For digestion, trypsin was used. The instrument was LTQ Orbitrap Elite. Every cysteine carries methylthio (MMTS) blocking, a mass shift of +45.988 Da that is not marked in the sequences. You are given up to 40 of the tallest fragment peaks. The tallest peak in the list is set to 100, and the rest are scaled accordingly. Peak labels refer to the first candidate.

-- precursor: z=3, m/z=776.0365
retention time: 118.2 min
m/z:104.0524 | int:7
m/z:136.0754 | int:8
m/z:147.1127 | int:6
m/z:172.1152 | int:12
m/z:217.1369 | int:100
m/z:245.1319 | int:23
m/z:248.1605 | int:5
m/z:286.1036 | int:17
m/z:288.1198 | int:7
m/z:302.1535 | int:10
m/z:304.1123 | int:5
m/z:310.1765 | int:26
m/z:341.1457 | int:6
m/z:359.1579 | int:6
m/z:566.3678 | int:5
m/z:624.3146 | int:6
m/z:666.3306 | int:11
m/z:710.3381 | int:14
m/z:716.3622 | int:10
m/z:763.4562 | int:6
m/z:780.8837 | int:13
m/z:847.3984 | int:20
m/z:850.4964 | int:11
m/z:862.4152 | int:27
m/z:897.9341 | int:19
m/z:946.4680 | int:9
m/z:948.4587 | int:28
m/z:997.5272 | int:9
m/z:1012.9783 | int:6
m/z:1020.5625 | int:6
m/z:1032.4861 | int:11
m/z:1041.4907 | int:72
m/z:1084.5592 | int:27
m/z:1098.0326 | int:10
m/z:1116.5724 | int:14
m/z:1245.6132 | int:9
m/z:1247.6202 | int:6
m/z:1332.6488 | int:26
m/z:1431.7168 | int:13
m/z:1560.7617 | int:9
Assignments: Imm-M 104.0524, Imm-Y 136.0754, y1 147.1127, a2 217.1369, b2 245.1319, internal-GET 288.1198, b3 302.1535, y2 310.1765, internal-GETA 359.1579, y6 710.3381, y13^2+ 716.3622, y14^2+ 780.8837, y7 847.3984, y15^2+ 862.4152, y16^2+ 897.9341, y8 946.4680, y17^2+ 948.4587, y18^2+ 1012.9783, y19-18^2+ 1032.4861, y19^2+ 1041.4907, y20^2+ 1098.0326, y10 1116.5724, y11 1245.6132, y12 1332.6488, y13 1431.7168, y14 1560.7617
Shortlist:
1. MIGETAYEVSEGLVHGLDDYK	99%
Mods: none; Elemental formula: C102H156N24O36S; Monoisotopic mass: 2325.0835 Da; Matched intensity: 79%; Precursor neutral mass: 2325.088 Da